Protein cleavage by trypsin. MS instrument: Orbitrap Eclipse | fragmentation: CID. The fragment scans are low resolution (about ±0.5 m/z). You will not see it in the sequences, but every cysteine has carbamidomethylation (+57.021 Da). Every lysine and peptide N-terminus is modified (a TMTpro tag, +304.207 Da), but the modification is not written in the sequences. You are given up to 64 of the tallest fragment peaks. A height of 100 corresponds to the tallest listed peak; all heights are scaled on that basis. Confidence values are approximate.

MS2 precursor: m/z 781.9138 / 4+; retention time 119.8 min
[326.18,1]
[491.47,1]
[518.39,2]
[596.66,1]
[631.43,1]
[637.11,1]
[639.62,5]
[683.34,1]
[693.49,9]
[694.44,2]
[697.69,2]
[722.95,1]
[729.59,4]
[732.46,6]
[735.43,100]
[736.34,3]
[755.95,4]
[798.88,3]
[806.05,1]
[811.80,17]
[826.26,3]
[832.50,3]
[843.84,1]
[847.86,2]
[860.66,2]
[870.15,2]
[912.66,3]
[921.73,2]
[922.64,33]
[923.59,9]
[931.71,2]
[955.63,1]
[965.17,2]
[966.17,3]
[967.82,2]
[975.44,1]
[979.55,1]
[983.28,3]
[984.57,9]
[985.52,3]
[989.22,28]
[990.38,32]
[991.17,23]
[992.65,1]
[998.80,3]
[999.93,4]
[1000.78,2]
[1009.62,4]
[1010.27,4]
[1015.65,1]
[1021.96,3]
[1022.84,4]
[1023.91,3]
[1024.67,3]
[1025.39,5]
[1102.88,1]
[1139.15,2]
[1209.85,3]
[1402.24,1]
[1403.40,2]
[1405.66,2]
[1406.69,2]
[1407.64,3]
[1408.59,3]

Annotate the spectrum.
693.49 [b4] | 694.44 [b4 13C] | 732.46 [y6] | 735.43 [y15^3+] | 811.80 [y17^3+] | 860.66 [y7] | 922.64 [b6] | 923.59 [b6 13C] | 967.82 [y13^2+] | 984.57 [b20^3+] | 1209.85 [y10]

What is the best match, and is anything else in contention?
SVSDNDIRKYEMFAQTLQQSR
Estimated probability: 99%

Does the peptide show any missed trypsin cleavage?
Uncut after R8 and K9; total 2.

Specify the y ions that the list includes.
y6, y7, y10, y13, y15 and y17.

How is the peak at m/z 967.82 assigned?
The signal at m/z 967.82 corresponds to y13^2+, namely the last 13 residues (KYEMFAQTLQQSR), charge 2+.

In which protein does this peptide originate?
Transitional endoplasmic reticulum ATPase (VCP, P55072), residues 746 to 766.